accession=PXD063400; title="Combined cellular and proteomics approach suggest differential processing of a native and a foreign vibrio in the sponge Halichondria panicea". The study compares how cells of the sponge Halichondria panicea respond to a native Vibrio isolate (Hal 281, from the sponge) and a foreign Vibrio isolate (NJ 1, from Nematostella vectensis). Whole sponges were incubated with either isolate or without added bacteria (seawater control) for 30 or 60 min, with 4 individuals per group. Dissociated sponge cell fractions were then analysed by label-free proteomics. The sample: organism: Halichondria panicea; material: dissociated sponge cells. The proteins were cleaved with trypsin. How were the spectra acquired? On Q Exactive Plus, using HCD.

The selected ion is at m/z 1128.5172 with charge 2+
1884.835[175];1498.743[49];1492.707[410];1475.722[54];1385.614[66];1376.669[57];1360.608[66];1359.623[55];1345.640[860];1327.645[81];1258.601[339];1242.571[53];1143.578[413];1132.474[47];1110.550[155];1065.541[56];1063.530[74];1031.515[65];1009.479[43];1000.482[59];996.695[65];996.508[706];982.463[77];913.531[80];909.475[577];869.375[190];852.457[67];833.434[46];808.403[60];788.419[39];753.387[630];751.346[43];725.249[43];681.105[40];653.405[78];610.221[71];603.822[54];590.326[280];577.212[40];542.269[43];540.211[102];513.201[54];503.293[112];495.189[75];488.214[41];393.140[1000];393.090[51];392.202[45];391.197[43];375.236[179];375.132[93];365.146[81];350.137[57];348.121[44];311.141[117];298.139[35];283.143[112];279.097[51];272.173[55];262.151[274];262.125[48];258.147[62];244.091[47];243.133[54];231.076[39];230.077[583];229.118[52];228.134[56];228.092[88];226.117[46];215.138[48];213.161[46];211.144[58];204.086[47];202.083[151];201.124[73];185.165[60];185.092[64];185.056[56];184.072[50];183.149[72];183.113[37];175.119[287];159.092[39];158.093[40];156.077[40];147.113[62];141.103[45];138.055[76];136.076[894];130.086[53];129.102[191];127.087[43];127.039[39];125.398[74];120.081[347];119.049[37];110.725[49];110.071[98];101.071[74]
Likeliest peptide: SQRNDYFSDFSGVYSQISR
Match confidence: very strong
Other contenders: none
Mods: none; Formula: C98H142N28O34; Theoretical neutral mass: 2255.0243 Da; Error: -2.0 ppm; Share of listed intensity explained: 68%; Peptide ends: one end was not made by the enzyme
What each peak is: 175.119 is y1 +R, 262.151 is y2 +S, 375.236 is y3 +I, 503.293 is y4 +Q, 590.326 is y5 +S, 753.387 is y6 +Y, 852.457 is y7 +V, 909.475 is y8 +G, 996.508 is y9 +S, 1143.578 is y10 +F, 1258.601 is y11 +D, 1345.640 is y12 +S, 1492.707 is y13 +F, 1884.835 is y16 +NDY, 158.093 is y1-NH3, 183.113 is internal IS-H2O, 201.124 is internal IS, 202.083 is internal ND-CO, 230.077 is internal ND, 279.097 is internal DY, 283.143 is internal YF-CO, 311.141 is internal YF, 350.137 is internal FSD, 391.197 is internal FSGV, 393.140 is internal NDY, 513.201 is internal DYFS, 540.211 is internal NDYF, 101.071 is immonium Q, 120.081 is immonium F, 136.076 is immonium Y